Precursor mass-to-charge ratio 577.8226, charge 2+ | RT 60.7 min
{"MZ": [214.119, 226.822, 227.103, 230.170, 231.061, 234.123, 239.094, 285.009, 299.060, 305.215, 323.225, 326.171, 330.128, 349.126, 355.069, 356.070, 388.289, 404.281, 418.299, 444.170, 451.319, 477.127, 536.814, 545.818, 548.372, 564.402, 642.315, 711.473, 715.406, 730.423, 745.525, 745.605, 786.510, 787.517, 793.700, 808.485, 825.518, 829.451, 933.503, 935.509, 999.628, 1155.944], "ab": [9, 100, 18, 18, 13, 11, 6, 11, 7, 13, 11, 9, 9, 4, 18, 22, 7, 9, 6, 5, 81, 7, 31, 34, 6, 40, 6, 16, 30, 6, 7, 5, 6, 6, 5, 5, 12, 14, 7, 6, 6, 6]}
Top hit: DDVNFLK[TMTpro] (confidence 99%)
Formula: C46[13C]7H84N10[15N]2O16; Matched intensity: 30%; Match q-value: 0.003
Assignments: 231.06: b2+, 305.22: intact tag, 330.13: b3+, 444.17: b4+, 451.32: y1+, 564.40: y2+, 711.47: y3+, 808.49: y4-NH3+, 825.52: y4+

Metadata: Protease for the digest: trypsin. Acquired on Orbitrap Fusion Lumos.